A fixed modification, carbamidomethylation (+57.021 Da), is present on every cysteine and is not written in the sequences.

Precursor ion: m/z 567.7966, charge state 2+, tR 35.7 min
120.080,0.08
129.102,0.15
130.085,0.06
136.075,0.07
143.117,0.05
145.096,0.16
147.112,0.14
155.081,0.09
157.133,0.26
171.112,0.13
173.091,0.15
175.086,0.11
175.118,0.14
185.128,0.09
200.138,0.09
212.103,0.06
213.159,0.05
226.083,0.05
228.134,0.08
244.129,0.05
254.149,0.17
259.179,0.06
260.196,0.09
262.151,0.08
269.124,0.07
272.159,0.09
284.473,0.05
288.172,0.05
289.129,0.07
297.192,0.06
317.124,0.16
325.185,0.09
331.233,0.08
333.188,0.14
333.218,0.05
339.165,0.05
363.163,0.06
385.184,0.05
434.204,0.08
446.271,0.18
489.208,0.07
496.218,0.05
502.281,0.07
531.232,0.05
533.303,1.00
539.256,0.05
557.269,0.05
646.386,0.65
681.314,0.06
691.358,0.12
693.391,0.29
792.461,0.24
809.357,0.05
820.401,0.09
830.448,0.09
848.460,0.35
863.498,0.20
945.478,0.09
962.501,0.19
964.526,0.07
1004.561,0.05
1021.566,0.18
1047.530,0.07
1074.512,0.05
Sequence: ATNW[Oxidation]LSIASR
Assignment confidence: 90%
Alternatives: none close
Molecular formula: C49H79N15O16 | Mass error: -3.8 ppm | Bond coverage: 8 of 9 | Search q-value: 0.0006 | Protein's organism: Flavobacterium johnsoniae | Stretches of unproven order: A1-T2
Assigned peaks: y1 175.118, y2 262.151, y3 333.188, y4 446.271, y5 533.303, y6 646.386, y7 848.460, y8 962.501, b2 173.091, b4 489.208, y7-H2O 830.448, y8-NH3 945.478, b2-H2O 155.081, b3-H2O 269.124, a2 145.096, IA-CO internal 157.133, IA internal 185.128, SIA-H2O internal 254.149, SIA internal 272.159, NW[Oxidation]-CO internal 289.129, NW[Oxidation] internal 317.124

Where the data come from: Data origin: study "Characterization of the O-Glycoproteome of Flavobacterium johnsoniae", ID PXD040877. Biological source: Flavobacterium johnsoniae UW101. Proteolysis: trypsin. Run on Orbitrap Fusion Lumos.